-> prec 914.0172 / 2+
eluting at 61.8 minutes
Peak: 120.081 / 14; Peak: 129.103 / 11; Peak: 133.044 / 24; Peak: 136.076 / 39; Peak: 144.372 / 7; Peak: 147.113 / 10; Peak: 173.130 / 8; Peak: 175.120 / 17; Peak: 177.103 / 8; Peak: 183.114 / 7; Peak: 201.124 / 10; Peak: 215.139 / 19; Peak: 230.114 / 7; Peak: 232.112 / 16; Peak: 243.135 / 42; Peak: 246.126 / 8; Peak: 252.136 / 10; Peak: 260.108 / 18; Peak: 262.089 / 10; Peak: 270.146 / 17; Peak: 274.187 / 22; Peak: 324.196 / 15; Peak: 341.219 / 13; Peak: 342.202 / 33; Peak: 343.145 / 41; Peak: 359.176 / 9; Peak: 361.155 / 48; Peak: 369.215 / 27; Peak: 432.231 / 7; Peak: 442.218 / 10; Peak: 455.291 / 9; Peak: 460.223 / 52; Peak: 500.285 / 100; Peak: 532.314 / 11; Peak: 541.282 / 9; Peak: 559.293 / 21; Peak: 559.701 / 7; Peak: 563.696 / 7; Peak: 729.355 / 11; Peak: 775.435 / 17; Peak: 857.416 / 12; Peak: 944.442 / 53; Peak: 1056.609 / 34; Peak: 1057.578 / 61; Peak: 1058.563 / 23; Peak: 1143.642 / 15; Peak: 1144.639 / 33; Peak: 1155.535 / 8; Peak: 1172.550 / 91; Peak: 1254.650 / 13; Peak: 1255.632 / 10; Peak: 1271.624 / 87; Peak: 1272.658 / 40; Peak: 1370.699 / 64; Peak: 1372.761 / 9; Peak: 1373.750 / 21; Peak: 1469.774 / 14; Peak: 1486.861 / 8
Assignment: EIVLTQSPAITAASLGQK
Confidence in the match: 90%
Formula: C80H139N21O27
Error: +2.7 ppm
Share of listed intensity explained: 16%
Bond coverage: 8 of 17
Observed mass: 1826.020 Da
Residues the ladder does not order: E1-I2, T5-Q6, P8-I10, T11-A13, S14-Q17
Labelled peaks: {"129.103": "y1-H2O", "147.113": "y1", "215.139": "a2", "243.135": "b2", "324.196": "b3-H2O", "342.202": "b3", "455.291": "b4", "532.314": "y5", "775.435": "y8", "1056.609": "y11", "1143.642": "y12", "1372.761": "y14"}

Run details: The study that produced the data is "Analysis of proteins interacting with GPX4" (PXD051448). The sample comes from Homo sapiens. Experimental condition: strain: A375; material: cell lysate; genotype: overexpression of Flag-GPX4; extract: anti-Flag immunoprecipitation. Protein digestion was performed with trypsin. Tandem mass spectra were obtained on LTQ Orbitrap by means of HCD fragmentation.